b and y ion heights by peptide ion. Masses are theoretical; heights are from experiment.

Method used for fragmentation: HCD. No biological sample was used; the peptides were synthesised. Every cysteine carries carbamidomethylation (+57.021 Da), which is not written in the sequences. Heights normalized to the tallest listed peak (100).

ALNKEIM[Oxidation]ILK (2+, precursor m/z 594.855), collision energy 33
147.113 / 40.0 y_1, 185.128 / 100.0 b_2, 260.197 / 29.0 y_2, 299.171 / 29.0 b_3, 373.281 / 15.0 y_3, 408.718 / 23.0 b_7++
427.266 / 19.0 b_4, 445.773 / 23.0 y_7++, 465.260 / 3.0 b_8++, 502.794 / 57.0 y_8++, 520.316 / 25.0 y_4, 556.309 / 25.0 b_5
559.336 / 24.0 y_9++, 633.400 / 35.0 y_5, 669.393 / 23.0 b_6, 762.443 / 83.0 y_6, 816.428 / 39.0 b_7, 890.538 / 36.0 y_7
929.512 / 29.0 b_8, 1004.581 / 58.0 y_8, 1117.665 / 52.0 y_9

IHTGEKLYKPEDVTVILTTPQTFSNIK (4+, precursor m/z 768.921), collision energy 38
147.113 / 28.0 y_1, 251.150 / 100.0 b_2, 260.197 / 12.0 y_2, 352.198 / 18.0 b_3, 374.240 / 8.0 y_3, 409.219 / 3.0 b_4
461.272 / 24.0 y_4, 467.753 / 22.0 y_8++, 518.277 / 5.0 y_9++, 538.262 / 13.0 b_5, 608.340 / 17.0 y_5, 666.357 / 7.0 b_6
706.364 / 7.0 b_12++, 709.388 / 39.0 y_6, 755.899 / 4.0 b_13++, 779.441 / 10.0 b_7, 806.422 / 17.0 b_14++, 822.448 / 4.0 b_22+++
837.446 / 12.0 y_7, 855.957 / 11.0 b_15++, 934.499 / 65.0 y_8, 942.504 / 16.0 b_8, 1035.547 / 11.0 y_9, 1070.599 / 9.0 b_9
1136.595 / 15.0 y_10, 1249.679 / 5.0 y_11, 1362.763 / 5.0 y_12

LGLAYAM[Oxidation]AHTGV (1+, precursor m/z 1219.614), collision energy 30
355.234 / 10.0 b_4, 413.214 / 100.0 y_4, 484.251 / 47.0 y_5, 589.334 / 17.0 b_6, 631.287 / 30.0 y_6, 702.324 / 27.0 y_7
736.370 / 19.0 b_7, 807.407 / 12.0 b_8, 944.466 / 50.0 b_9, 1045.514 / 37.0 b_10

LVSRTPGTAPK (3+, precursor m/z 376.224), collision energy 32
147.113 / 20.0 y_1, 213.160 / 7.0 b_2, 244.166 / 100.0 y_2, 285.666 / 1.0 y_6++, 315.203 / 8.0 y_3, 414.240 / 1.0 y_8++
416.250 / 2.0 y_4, 457.756 / 59.0 y_9++, 473.272 / 3.0 y_5, 507.291 / 31.0 y_10++, 570.325 / 7.0 y_6, 914.505 / 1.0 y_9

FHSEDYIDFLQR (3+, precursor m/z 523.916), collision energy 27
175.119 / 7.0 y_1, 208.634 / 1.0 y_3++, 282.169 / 6.0 y_4++, 285.135 / 7.0 b_2, 303.178 / 20.0 y_2, 339.682 / 3.0 y_5++
372.167 / 2.0 b_3, 390.153 / 3.0 b_6++, 396.224 / 2.0 y_6++, 416.262 / 34.0 y_3, 446.695 / 2.0 b_7++, 501.209 / 2.0 b_4
504.209 / 2.0 b_8++, 563.330 / 37.0 y_4, 616.236 / 17.0 b_5, 678.357 / 100.0 y_5, 779.299 / 72.0 b_6, 791.441 / 5.0 y_6
892.384 / 5.0 b_7, 1007.411 / 9.0 b_8, 1154.479 / 2.0 b_9